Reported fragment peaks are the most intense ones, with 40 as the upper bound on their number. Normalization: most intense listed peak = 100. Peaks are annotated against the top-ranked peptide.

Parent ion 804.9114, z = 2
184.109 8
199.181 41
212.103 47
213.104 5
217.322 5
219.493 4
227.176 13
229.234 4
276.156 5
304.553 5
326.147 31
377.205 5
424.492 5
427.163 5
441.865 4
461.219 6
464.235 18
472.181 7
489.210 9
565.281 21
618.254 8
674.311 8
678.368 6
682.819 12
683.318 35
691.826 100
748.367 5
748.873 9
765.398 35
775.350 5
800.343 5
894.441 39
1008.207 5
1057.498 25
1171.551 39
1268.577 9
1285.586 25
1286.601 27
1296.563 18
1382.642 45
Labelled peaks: [(691.83, "y12^2"), (212.10, "PN internal"), (1382.64, "y12"), (199.18, "a2"), (1171.55, "y10"), (894.44, "y8"), (765.40, "y7"), (683.32, "y12-NH3^2"), (326.15, "PNN internal"), (1057.50, "y9"), (1285.59, "y11"), (565.28, "y5"), (464.24, "y4"), (227.18, "b2"), (682.82, "y12-H2O^2"), (489.21, "PNNY internal"), (1268.58, "y11-NH3"), (618.25, "PNNYE internal"), (184.11, "PN-CO internal"), (678.37, "y6"), (213.10, "PN internal isotope"), (276.16, "y2"), (748.37, "y13^2"), (377.21, "y3")]
Sequence: ILPNNYESLTSTEK
Confidence: 99%
Share of listed intensity explained: 83%
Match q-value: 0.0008
Species: Hypsibius exemplaris
Peptide ends: one end was not made by the enzyme
Residues the ladder does not order: E13-K14

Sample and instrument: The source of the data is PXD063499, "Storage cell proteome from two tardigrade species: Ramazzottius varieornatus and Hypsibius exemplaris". Organisms in this study: Ramazzottius varieornatus and Hypsibius exemplaris. Recorded for this sample: material: storage cells; treatment: starved 48 h. The protease used was trypsin. Mass spectrometer Orbitrap Exploris 480, fragmentation HCD.